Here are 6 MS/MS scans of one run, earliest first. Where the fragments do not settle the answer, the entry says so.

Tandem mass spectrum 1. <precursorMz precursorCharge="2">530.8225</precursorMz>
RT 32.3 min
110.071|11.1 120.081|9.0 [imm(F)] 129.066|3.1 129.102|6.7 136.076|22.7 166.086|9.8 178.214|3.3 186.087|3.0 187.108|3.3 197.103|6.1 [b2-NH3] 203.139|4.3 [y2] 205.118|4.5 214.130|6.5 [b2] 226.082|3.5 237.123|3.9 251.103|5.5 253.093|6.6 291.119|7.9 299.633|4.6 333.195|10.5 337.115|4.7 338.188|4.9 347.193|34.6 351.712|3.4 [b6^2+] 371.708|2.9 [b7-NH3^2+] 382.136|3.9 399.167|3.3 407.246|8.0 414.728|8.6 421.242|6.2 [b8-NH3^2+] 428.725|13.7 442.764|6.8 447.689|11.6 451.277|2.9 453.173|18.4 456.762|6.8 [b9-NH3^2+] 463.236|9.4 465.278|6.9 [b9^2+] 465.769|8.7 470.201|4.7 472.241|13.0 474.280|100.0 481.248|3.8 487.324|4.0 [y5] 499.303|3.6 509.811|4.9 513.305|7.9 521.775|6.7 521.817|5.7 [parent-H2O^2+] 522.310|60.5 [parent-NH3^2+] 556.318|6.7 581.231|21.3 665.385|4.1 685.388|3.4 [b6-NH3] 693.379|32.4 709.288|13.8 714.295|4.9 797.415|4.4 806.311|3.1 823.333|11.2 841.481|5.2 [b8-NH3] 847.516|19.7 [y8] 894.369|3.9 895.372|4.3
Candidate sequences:
#1 GRFGRKGVAI: high
Error: +0.3 ppm
Likely interfering peptide: HDEAQQNAF (2+), giving y1 166.086, y2 237.123, b2 253.093, b3 382.136, b4 453.173, b5 581.231, b6 709.288, b7 823.333, b8 894.369

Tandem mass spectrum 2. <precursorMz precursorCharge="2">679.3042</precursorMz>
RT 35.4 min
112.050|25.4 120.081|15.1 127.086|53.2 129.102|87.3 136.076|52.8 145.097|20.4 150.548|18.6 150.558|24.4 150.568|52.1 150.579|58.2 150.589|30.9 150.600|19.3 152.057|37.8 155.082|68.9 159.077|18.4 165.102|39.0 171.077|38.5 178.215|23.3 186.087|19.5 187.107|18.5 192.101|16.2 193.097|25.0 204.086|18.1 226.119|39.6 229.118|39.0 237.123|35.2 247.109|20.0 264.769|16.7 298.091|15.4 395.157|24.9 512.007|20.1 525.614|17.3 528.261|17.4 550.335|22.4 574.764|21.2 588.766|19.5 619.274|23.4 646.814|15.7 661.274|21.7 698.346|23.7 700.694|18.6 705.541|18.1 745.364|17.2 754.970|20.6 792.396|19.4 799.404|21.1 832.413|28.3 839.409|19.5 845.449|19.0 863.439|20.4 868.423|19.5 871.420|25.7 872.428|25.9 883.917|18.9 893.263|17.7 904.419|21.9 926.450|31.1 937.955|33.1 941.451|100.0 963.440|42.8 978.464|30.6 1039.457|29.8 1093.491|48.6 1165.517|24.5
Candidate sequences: no confident match

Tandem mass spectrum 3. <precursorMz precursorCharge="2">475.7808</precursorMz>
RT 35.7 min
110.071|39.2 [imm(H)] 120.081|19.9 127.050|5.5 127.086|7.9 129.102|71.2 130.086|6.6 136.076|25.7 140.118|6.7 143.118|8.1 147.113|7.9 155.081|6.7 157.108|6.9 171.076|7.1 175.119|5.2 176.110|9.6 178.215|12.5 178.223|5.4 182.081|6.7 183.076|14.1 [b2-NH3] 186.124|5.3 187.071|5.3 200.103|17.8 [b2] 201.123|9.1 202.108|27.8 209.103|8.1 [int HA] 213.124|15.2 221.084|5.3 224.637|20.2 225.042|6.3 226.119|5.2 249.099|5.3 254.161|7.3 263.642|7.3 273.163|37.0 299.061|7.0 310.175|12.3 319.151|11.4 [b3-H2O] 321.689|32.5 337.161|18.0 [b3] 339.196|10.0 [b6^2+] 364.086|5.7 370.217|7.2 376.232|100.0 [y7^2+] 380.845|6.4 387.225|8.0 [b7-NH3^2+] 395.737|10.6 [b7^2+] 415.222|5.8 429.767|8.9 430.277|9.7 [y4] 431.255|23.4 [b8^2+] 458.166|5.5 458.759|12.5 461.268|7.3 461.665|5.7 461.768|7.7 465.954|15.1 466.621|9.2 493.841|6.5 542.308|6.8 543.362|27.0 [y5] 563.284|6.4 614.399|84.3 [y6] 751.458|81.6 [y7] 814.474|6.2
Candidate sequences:
#1 AQHALRLAA: very high
Error: +1.4 ppm

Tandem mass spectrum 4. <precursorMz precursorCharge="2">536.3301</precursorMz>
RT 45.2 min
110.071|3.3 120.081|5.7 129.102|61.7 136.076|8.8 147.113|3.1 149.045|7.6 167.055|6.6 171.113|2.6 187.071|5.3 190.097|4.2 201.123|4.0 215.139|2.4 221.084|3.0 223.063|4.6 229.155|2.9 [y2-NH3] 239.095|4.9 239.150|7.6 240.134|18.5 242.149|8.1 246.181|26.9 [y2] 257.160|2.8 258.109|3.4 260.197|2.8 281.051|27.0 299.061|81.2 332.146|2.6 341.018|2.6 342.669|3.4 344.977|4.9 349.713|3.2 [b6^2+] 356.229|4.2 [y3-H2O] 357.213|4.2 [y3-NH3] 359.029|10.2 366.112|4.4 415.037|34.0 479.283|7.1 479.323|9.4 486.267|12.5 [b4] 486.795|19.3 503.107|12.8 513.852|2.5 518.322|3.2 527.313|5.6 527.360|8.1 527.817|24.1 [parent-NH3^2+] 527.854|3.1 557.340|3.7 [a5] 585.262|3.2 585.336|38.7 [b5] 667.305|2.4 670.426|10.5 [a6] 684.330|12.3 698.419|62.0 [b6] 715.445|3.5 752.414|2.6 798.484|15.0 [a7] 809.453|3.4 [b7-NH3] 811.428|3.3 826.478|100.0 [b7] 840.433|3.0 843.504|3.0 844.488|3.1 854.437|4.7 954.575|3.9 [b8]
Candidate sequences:
#1 RSIEVLQKV: high
Error: +0.8 ppm

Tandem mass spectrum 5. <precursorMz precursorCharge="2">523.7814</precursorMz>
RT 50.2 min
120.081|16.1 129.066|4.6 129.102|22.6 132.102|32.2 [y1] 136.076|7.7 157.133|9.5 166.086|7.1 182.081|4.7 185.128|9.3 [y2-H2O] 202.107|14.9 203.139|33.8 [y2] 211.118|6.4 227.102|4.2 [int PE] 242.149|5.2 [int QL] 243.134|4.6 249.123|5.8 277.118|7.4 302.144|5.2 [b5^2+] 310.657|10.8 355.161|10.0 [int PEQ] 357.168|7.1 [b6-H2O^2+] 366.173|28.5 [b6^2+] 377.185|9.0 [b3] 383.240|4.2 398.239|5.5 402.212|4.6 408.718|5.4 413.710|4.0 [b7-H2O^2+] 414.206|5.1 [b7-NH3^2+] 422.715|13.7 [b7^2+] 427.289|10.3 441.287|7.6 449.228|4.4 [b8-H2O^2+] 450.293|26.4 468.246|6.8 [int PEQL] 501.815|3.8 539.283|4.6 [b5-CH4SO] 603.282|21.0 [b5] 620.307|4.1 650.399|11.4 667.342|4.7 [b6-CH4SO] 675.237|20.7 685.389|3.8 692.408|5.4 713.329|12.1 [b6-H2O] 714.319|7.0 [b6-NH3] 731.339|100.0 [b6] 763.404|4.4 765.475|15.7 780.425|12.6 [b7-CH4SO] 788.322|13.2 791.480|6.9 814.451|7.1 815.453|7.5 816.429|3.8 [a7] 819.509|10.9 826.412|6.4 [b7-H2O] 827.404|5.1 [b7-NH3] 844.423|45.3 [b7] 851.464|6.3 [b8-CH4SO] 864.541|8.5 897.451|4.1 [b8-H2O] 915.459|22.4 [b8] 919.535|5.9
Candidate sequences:
#1 KM[Oxidation]TPEQLAI: high
Error: +0.4 ppm

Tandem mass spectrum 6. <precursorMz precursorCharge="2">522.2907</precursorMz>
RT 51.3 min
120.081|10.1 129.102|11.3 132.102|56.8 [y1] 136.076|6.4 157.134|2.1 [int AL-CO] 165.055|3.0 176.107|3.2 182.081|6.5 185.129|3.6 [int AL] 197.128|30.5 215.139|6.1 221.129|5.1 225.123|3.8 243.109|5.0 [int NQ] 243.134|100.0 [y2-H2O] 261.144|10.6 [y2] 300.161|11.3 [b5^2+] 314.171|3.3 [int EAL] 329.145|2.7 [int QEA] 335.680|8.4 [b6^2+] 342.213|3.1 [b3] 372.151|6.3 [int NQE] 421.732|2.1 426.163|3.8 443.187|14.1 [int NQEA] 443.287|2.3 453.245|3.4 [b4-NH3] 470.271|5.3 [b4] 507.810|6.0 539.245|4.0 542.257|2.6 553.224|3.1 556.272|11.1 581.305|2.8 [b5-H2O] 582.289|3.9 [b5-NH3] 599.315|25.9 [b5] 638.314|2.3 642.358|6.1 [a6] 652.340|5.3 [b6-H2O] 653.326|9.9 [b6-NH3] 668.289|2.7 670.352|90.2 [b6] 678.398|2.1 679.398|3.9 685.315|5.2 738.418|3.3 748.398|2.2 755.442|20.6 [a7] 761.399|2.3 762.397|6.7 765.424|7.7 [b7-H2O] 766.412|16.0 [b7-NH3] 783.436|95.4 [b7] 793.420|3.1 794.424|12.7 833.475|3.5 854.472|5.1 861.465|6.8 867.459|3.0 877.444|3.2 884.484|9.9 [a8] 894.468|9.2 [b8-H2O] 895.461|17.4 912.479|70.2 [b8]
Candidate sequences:
#1 KVNQEALEI: high
Error: +0.9 ppm

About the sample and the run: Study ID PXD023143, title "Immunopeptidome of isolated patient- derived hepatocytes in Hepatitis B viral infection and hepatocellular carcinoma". Material from Homo sapiens was analysed. Recorded for this sample: extract: HLA-I bound peptides (immunoprecipitation). These peptides were analyzed without prior protease digestion. Measured on Orbitrap Fusion Lumos (HCD).